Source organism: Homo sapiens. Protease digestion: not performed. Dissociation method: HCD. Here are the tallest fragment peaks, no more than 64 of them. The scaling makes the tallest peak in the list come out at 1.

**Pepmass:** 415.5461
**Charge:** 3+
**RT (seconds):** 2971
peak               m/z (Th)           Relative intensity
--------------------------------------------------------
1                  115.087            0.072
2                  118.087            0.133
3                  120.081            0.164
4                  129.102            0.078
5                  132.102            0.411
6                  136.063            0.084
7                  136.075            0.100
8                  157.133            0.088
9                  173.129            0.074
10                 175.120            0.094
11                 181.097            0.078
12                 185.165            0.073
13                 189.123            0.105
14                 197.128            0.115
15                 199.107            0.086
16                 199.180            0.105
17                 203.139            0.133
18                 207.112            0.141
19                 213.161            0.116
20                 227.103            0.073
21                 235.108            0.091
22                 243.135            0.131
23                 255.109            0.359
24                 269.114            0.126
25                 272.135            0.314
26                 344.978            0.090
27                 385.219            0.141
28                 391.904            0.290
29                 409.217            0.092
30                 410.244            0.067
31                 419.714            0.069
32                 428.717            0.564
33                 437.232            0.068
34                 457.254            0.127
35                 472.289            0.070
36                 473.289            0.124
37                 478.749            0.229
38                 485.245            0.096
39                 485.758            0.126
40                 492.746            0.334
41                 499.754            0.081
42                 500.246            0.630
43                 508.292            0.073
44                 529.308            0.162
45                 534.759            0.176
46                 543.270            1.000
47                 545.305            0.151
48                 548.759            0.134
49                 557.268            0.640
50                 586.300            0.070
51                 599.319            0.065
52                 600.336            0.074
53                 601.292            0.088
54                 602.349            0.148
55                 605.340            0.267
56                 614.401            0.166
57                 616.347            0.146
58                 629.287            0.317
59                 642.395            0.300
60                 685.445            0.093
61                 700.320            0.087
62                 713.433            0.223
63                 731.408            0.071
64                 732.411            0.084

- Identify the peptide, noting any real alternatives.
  {"DRIDEARQEL": "confident, 99%"}

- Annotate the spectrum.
  - 132.10: y1
- 243.14: y2-H2O
- 255.11: b2-NH3
- 272.14: b2
- 385.22: b3
- 419.71: b7-H2O 2+
- 428.72: b7 2+
- 485.25: int. EARQ
- 492.75: b8 2+
- 500.25: b4
- 545.31: y4
- 548.76: b9-NH3 2+
- 557.27: b9 2+
- 599.32: y5-NH3
- 601.29: a5
- 616.35: y5
- 629.29: b5
- 700.32: b6